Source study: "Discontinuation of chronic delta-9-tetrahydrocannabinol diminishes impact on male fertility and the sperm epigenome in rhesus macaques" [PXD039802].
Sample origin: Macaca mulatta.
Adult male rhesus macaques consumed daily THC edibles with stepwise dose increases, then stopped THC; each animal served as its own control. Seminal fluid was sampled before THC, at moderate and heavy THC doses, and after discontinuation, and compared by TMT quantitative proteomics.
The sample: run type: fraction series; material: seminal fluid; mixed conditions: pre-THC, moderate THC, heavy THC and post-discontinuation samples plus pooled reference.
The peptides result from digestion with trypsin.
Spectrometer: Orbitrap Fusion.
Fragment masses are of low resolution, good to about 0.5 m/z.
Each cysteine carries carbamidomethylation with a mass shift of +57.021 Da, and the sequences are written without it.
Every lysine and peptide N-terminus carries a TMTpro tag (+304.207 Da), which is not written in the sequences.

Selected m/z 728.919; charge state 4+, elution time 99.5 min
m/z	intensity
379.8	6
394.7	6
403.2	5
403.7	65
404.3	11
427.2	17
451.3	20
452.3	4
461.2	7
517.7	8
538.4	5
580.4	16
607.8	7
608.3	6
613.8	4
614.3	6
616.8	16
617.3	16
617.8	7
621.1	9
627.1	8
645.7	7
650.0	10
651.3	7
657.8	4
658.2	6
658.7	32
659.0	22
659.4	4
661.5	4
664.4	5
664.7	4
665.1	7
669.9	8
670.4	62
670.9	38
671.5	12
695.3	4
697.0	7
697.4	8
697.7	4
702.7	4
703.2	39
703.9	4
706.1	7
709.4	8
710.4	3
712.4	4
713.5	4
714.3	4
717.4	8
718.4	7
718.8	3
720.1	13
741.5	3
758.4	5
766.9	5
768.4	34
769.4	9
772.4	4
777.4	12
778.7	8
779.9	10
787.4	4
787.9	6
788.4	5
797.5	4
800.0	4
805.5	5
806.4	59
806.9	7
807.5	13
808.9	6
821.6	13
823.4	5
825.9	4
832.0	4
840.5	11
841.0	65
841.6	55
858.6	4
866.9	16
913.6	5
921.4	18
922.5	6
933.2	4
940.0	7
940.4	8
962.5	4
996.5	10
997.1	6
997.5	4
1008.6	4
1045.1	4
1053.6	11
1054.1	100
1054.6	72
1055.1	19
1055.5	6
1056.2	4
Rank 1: KADVGFLPPFPTLDPEEK, probability 0.99
Modifications: only the fixed ones | Molecular formula: C118[13C]21H217N23[15N]6O37 | Theoretical neutral mass: 2911.6517 Da | Matched intensity: 36% | Bond coverage: 8 of 17 | Precursor neutral mass: 2911.647 Da | Residues the ladder does not order: K1-L7, P8-F10, P11-T12
Fragment matches: y1 +K 451.3 | y2 +E 580.4 | y3 +E 709.4 | y4 +P 806.4 | y4(2+) 403.7 | y5 +D 921.4 | y8(2+) +PTL 616.8 | b7(2+) 670.4 | b10(2+) +PPF 841.0 | b12(2+) +PT 940.4 | b13(2+) +L 996.5 | b14(2+) +D 1054.1 | y1+i 452.3 | y3+i 710.4 | y5+i 922.5